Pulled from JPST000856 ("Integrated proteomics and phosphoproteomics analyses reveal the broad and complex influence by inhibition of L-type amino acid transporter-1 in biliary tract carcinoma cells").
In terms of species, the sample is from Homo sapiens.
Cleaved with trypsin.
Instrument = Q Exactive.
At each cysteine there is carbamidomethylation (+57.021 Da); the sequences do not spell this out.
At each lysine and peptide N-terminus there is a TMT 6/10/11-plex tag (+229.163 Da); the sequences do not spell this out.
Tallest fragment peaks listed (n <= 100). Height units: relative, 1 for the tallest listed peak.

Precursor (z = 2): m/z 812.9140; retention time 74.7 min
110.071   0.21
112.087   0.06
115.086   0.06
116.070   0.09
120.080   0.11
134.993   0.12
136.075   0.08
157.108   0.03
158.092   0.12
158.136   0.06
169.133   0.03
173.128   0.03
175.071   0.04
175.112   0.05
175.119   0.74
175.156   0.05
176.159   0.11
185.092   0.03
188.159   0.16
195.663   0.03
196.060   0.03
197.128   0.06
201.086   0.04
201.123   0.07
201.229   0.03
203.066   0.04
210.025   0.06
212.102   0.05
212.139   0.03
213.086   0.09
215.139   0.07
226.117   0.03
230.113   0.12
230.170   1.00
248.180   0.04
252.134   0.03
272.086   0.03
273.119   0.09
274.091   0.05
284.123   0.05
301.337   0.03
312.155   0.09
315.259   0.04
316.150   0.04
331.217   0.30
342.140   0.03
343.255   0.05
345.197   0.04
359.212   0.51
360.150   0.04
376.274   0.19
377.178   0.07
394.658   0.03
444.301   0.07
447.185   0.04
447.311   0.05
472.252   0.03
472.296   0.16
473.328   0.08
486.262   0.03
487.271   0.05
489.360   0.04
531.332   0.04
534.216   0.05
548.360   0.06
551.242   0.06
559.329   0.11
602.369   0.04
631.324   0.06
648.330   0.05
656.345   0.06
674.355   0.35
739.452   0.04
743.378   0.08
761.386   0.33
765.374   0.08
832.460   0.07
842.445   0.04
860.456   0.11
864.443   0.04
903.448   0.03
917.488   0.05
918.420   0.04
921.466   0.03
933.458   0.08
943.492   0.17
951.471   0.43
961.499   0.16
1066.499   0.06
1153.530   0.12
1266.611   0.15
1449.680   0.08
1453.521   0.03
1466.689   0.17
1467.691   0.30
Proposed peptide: ELSDSVTLSSSDR (confident)
Modifications: only the fixed ones
Molecular formula: C63[13C]4H114N17[15N]O28
Error: -1.2 ppm
Share of listed intensity explained: 63%
Bond coverage: 10 of 12
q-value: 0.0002
Protein match: Nuclear pore complex protein Nup155 (NUP155, O75694)
Residues: 1228-1240
Stretches of unproven order: S11-D12
Annotation:
112.087 → imm(R-NH3)
157.108 → y1-H2O
158.092 → y1-NH3
173.128 → int. LS-CO
175.071 → int. SS
175.119 → y1
197.128 → int. TL-H2O
201.123 → int. LS
203.066 → int. SD
215.139 → int. TL
230.170 → whole tag
273.119 → y2-NH3
316.150 → int. LSD
331.217 → a1
359.212 → b1
360.150 → y3-NH3
377.178 → y3
444.301 → a2
447.185 → y4-NH3
472.296 → b2
531.332 → a3
534.216 → y5-NH3
551.242 → y5
559.329 → b3
656.345 → b4-H2O
674.355 → b4
743.378 → b5-H2O
761.386 → b5
765.374 → y7
832.460 → a6
842.445 → b6-H2O
860.456 → b6
864.443 → y8
933.458 → y9-H2O
943.492 → b7-H2O
951.471 → y9
961.499 → b7
1066.499 → y10
1153.530 → y11
1266.611 → y12